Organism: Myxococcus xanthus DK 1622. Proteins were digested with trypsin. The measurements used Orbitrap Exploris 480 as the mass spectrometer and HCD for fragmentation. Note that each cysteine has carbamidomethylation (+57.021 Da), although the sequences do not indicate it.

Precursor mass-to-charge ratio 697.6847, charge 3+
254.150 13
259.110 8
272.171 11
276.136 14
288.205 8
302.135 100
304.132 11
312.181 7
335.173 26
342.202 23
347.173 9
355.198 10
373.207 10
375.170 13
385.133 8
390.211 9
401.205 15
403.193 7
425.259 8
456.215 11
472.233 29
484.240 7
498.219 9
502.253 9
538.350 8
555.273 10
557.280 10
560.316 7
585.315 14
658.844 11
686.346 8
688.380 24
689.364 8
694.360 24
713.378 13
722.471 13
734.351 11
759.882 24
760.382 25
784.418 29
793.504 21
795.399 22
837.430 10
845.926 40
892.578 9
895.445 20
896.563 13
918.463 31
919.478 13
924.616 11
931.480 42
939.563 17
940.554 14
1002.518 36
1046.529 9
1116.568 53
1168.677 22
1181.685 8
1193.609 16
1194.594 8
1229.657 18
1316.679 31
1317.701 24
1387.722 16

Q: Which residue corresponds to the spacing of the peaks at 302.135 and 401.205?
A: Spacing 99.070 -> valine (V), residue mass 99.068.

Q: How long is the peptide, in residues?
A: Number of residues: 20.

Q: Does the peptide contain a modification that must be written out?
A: No, there is none to report.

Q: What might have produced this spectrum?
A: SDVVTAMASLNAFAQLHGMK (0.99)

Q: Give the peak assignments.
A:
335.173  y3
472.233  y4
585.315  y5
713.378  y6
784.418  y7
931.480  y8
1002.518  y9
1116.568  y10
1229.657  y11
1316.679  y12
658.844  y12^2
1387.722  y13
694.360  y13^2
759.882  y14^2
795.399  y15^2
845.926  y16^2
895.445  y17^2
302.135  b3
401.205  b4
502.253  b5
484.240  b5-H2O
555.273  b6-H2O
373.207  a4
304.132  int(TAM)
347.173  int(FAQ)
375.170  int(TAMA)
760.382  y14^2 isotope

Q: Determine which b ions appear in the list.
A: b3, b4 and b5.

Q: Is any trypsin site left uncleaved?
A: No missed sites.